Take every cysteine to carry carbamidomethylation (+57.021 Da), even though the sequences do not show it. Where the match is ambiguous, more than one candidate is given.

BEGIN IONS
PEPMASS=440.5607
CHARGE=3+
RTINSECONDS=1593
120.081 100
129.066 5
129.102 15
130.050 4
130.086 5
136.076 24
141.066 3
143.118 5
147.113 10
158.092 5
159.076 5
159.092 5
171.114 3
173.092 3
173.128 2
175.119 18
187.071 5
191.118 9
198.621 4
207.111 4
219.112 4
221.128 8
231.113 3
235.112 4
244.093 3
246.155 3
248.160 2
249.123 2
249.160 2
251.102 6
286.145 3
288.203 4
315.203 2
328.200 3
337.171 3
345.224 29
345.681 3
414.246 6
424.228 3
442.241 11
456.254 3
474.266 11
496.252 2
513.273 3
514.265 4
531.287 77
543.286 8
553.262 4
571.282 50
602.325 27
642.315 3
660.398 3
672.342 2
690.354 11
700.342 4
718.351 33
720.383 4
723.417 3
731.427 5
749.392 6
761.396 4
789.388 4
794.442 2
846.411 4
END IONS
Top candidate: ERGVEFAGEGIR (high)
PTMs: none
Molecular formula: C56H90N18O19
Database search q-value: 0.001
Residues the ladder does not order: E1-V4
Explained peaks:
imm F	120.081
int AG	129.066
int GI-CO	143.118
y1-NH3	158.092
int GE-CO	159.076
int GI	171.114
y1	175.119
int GE	187.071
int FA-CO	191.118
int FA	219.112
int GEG	244.093
b5++	286.145
y2	288.203
y3-NH3	328.200
y3	345.224
a4	414.246
b4-H2O	424.228
b4	442.241
y4-H2O	456.254
y4	474.266
y5-H2O	513.273
y5-NH3	514.265
y5	531.287
a5	543.286
b5	571.282
y6	602.325
a6	690.354
b6-H2O	700.342
b6	718.351
y7	749.392
a7	761.396
b7	789.388
b8	846.411

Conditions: Proteolytic enzyme: trypsin. Instrument: Q Exactive HF; fragmentation: HCD.